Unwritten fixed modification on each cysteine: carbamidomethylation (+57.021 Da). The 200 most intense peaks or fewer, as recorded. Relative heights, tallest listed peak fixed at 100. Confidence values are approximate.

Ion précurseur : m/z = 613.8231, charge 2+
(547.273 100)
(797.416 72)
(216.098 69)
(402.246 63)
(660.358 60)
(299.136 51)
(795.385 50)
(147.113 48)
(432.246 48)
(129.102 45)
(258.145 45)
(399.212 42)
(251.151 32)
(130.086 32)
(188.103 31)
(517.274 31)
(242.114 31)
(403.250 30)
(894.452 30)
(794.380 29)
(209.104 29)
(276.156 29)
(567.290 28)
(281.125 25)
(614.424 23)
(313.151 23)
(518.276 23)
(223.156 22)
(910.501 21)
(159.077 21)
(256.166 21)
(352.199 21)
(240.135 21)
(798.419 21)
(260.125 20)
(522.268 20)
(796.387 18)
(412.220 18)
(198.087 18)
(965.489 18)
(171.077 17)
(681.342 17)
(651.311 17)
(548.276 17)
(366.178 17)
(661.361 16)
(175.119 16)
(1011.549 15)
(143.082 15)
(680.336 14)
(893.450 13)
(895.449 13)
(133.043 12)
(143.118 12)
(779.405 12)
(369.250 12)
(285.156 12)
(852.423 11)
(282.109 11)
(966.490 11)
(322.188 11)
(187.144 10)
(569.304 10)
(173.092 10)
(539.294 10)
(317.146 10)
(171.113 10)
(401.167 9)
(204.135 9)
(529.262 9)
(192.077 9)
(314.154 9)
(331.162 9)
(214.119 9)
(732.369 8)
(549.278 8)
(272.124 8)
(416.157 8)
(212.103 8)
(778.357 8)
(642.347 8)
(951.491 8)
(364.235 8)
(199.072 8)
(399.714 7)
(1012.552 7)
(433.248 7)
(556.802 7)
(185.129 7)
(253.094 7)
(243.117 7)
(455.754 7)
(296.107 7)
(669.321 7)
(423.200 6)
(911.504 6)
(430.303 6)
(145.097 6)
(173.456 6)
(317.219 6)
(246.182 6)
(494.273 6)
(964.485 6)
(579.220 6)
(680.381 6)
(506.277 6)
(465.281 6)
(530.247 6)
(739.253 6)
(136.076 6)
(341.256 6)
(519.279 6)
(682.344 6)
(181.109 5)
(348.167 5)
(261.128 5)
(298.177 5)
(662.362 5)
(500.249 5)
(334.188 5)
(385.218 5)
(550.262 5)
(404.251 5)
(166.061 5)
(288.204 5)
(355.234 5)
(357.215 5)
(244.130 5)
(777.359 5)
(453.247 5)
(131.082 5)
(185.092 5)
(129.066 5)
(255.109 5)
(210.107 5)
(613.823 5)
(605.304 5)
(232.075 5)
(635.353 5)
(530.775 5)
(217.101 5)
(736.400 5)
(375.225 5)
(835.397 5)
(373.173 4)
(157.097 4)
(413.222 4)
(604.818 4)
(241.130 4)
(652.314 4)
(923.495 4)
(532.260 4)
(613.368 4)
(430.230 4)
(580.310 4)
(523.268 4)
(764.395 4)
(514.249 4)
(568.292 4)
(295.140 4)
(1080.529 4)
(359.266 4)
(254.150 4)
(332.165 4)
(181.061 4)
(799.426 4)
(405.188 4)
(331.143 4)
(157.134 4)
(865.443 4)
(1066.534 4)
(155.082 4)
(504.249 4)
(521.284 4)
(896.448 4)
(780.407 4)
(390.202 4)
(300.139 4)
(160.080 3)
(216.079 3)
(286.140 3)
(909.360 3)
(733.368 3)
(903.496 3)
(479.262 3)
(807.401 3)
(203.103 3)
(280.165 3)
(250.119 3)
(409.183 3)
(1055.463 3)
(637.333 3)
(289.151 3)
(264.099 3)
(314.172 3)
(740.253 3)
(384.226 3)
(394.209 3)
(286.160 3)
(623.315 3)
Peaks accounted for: y1 +K at 147.11, y2 +E at 276.16, y3 +V at 375.23, y4 +G at 432.25, y5 +D at 547.27, y6 +I at 660.36, y7 +H at 797.42, y7++ at 399.21, y8 +I at 910.50, y8++ at 455.75, y9 +T at 1011.55, y9++ at 506.28, y10++ +T at 556.80, b2 +NT at 216.10, b3 +T at 317.15, b4 +I at 430.23, b5 +H at 567.29, b8 +IDG at 852.42, b9 +V at 951.49, b10 +E at 1080.53, y1-H2O at 129.10, y1-NH3 at 130.09, y2-H2O at 258.15, y3-H2O at 357.22, y5-H2O at 529.26, y5-NH3 at 530.25, y6-H2O at 642.35, y7-H2O at 779.41, y7-H2O++ at 390.20, b2-H2O at 198.09, b2-NH3 at 199.07, b3-H2O at 299.14, b4-H2O at 412.22, b5-NH3 at 550.26, b8-NH3 at 835.40, b10-NH3++ at 532.26, a2 at 188.10, a3 at 289.15, a5 at 539.29, a9 at 923.50, precursor-H2O++ at 604.82, precursor-NH3++ at 605.30, precursor++ at 613.82, int(GV) at 157.10, int(TT-H2O) at 185.09, int(TT) at 203.10, int(IH-CO) at 223.16, int(IH) at 251.15, int(DGV) at 272.12, int(IDG) at 286.14, int(TIH-H2O) at 334.19, int(TIH) at 352.20, int(IHI) at 364.24, int(HID) at 366.18, int(DGVE) at 401.17, int(HIDG) at 423.20, int(TTIH) at 453.25, int(TIHI) at 465.28, int(IHID) at 479.26, b2 13C at 217.10, b3-H2O 13C at 300.14, y7++ 13C at 399.71, b4-H2O 13C at 413.22, y4 13C at 433.25, y5 13C at 548.28, y5 13C2 at 549.28, b5 13C at 568.29, y6 13C at 661.36, y6 13C2 at 662.36, y7-H2O 13C at 780.41, y7 13C at 798.42, y7 13C2 at 799.43, y8 13C at 911.50, y9 13C at 1012.55
What it could be:
  NTTIHIDGVEK [99%]
Formula: C52H87N15O19 | Calculated monoisotopic mass: 1225.6303 Da | Mass error: +1.1 ppm | Intensity explained: 50% | Bond coverage: 10 of 10 | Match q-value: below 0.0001 | Order not shown by the fragments: none

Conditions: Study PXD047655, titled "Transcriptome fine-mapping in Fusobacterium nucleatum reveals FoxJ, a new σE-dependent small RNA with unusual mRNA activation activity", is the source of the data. Derived from Fusobacterium nucleatum subsp. nucleatum ATCC 23726. The sample: strain: ATCC 23726; material: cells; genome: NZ_CP028109.1. Digestion was done with trypsin. Fragment spectra were generated by HCD and measured on Orbitrap Fusion.